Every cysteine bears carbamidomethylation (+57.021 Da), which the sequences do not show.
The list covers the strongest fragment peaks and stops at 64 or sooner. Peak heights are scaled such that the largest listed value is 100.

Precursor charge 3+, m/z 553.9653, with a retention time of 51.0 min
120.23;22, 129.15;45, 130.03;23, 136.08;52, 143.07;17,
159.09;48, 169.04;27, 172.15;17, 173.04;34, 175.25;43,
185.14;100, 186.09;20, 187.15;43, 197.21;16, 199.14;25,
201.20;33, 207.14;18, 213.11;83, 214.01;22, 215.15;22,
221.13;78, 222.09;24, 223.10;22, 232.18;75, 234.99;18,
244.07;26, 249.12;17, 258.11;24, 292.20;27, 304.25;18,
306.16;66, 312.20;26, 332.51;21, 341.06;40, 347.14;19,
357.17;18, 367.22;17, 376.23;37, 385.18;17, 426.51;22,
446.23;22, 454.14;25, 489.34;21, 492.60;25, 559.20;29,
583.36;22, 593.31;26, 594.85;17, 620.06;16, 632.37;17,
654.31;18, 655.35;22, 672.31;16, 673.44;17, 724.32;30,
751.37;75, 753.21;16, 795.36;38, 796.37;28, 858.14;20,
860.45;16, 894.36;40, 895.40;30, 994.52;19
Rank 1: VPDQLISGVPAHVDGR
Conf.: almost certain
Formula: C72H118N22O23; Monoisotopic mass: 1658.8740 Da; Error: +0.0 ppm; Cleavages seen: 11 of 15; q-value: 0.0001; Taxon: Mycolicibacterium smegmatis; Precursor neutral mass: 1658.874 Da
Peak labels:
120.23;22 "?", 129.15;45 "?", 130.03;23 "?", 136.08;52 "?", 143.07;17 "?",
159.09;48 "?", 169.04;27 "?", 172.15;17 "?", 173.04;34 "?", 175.25;43 "y1+",
185.14;100 "?", 186.09;20 "?", 187.15;43 "?", 197.21;16 "b2+", 199.14;25 "?",
201.20;33 "?", 207.14;18 "?", 213.11;83 "?", 214.01;22 "?", 215.15;22 "?",
221.13;78 "?", 222.09;24 "?", 223.10;22 "?", 232.18;75 "y2+", 234.99;18 "?",
244.07;26 "?", 249.12;17 "?", 258.11;24 "?", 292.20;27 "y5++", 304.25;18 "?",
306.16;66 "?", 312.20;26 "b3+", 332.51;21 "y10+++", 341.06;40 "?", 347.14;19 "y3+",
357.17;18 "?", 367.22;17 "?", 376.23;37 "y7++", 385.18;17 "?", 426.51;22 "?",
446.23;22 "y4+", 454.14;25 "y9++", 489.34;21 "?", 492.60;25 "?", 559.20;29 "?",
583.36;22 "y5+", 593.31;26 "?", 594.85;17 "?", 620.06;16 "?", 632.37;17 "?",
654.31;18 "y6+", 655.35;22 "?", 672.31;16 "?", 673.44;17 "?", 724.32;30 "?",
751.37;75 "y7+", 753.21;16 "?", 795.36;38 "?", 796.37;28 "?", 858.14;20 "?",
860.45;16 "?", 894.36;40 "?", 895.40;30 "?", 994.52;19 "y10+"

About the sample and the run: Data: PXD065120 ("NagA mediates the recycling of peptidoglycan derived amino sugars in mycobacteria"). Origin (species): Mycolicibacterium smegmatis. Sample details: material: whole cells; medium: Middlebrook 7H9; time: mid-exponential phase (OD600 0.8); genotype: nagA deletion mutant. Enzyme: trypsin. Instrument = Orbitrap Fusion. MS2 resolution: low (0.5 m/z tolerance).